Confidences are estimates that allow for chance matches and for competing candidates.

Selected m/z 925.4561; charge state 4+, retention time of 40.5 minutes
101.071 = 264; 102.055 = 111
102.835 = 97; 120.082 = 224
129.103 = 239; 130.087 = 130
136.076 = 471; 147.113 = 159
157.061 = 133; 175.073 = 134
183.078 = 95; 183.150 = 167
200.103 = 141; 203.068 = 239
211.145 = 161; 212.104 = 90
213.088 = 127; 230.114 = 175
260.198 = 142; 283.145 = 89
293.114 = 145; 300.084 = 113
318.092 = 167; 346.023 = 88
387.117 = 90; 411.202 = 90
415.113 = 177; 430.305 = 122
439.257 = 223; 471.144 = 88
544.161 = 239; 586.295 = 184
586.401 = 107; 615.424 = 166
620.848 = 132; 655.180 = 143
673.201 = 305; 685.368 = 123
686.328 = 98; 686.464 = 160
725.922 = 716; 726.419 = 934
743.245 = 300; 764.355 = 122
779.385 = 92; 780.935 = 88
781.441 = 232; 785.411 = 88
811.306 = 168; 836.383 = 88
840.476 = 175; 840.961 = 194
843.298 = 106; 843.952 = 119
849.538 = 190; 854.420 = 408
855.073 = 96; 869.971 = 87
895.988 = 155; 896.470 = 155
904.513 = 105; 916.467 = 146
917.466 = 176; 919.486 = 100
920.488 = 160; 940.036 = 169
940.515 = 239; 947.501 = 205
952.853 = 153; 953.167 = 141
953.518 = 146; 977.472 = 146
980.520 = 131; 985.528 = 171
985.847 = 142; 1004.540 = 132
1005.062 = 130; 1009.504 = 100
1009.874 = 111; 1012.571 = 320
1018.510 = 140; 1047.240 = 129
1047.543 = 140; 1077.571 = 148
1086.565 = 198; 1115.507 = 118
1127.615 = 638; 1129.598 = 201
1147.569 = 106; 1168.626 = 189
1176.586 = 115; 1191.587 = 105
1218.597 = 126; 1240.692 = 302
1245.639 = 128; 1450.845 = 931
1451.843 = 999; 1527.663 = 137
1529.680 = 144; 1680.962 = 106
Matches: {"SDDNEEAVANRLDVYEAQTQPLIDYYAGKGLLK": "90%"}
Modified residues: none | Precursor error: -4.3 ppm | Cleavages seen: 16 of 32 | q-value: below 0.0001 | Source protein: Adenylate kinase (adk, A0A1M6DJV5) | Neutral mass: 3697.795 Da | Stretches of unproven order: S1-D2, N4-Y15, T19-Q20, P21-L22, G28-K29, G30-L31
Labelled peaks: 101.071 imm(Q), 102.055 imm(E), 129.103 y1-H2O, 130.087 y1-NH3, 136.076 imm(Y), 147.113 y1, 175.073 a2, 203.068 b2, 260.198 y2, 300.084 b3-H2O, 318.092 b3, 415.113 b4-NH3, 430.305 y4, 439.257 int. PLID, 544.161 b5-NH3, 615.424 y6, 620.848 y11 2+, 673.201 b6-NH3, 686.464 y7, 725.922 y13 2+, 726.419 y13 2+ isotope, 743.245 b7-H2O, 780.935 y14-H2O 2+, 781.441 y14-NH3 2+, 840.476 y15 2+, 843.298 b8-NH3, 849.538 y8, 895.988 y16-NH3 2+, 904.513 y16 2+, 940.036 y17 2+, 1004.540 y18 2+, 1012.571 y9, 1077.571 y19-NH3 2+, 1127.615 y10, 1240.692 y11, 1450.845 y13, 1451.843 y13 isotope

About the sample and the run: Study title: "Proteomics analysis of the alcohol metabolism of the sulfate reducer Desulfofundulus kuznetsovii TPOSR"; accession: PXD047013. The biological material was derived from Desulfofundulus sp. TPOSR. Sample conditions: strain: TPOSR (DSM 110707); genome: GCF_011393055.1; material: cells; treatment: lactate (20 mM) as electron donor; time: mid-exponential phase. Protein digestion was performed with trypsin. Run on Orbitrap Exploris 480, fragmented with HCD.